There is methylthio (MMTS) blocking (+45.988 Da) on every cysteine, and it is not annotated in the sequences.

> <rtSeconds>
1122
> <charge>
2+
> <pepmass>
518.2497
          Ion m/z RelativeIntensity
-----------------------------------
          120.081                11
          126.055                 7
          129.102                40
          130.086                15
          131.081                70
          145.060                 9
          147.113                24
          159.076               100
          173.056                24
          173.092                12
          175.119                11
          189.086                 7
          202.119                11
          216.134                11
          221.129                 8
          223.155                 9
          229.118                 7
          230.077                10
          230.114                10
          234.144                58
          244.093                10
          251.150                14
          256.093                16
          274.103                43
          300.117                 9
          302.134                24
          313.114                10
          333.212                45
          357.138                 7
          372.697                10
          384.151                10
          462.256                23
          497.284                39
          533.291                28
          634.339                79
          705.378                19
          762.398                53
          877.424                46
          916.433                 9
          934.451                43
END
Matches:
- TGN[+0.9840]GATAEVSK: almost certain, 99%
Modified residues: deamidation on N3
Monoisotopic mass: 1034.4880 Da
Mass error: -3.1 ppm
Share of listed intensity explained: 87%
Protein: Protein translocase subunit SecA (Mp_5g09750, A0AAF6BGP6)
Protein positions: 1030-1040
Organism: Marchantia polymorpha
Measured neutral mass: 1034.485 Da
Order taken from the database: none
Explained peaks:
b2 159.076
y6 634.339
a2 131.081
y2 234.144
y8 762.398
y9 877.424
y3 333.212
b3 274.103
y10 934.451
y1-H2O 129.102
y5 533.291
internal-GN[+0.9840] 173.056
y1 147.113
internal-TAE 302.134
y4 462.256
y7 705.378
b3-H2O 256.093
y1-NH3 130.086
internal-AT 173.092
y2-H2O 216.134
b4-H2O 313.114
b5-H2O 384.151
internal-N[+0.9840]GA 244.093
internal-GN[+0.9840]G 230.077
y8-H2O^2 372.697
internal-GAT 230.114
y10-H2O 916.433
internal-GN[+0.9840]-CO 145.060
internal-EV 229.118

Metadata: Taxon: Marchantia polymorpha. Proteins were proteolysed with trypsin. The measurements used Orbitrap Exploris 480 as the mass spectrometer and HCD for fragmentation.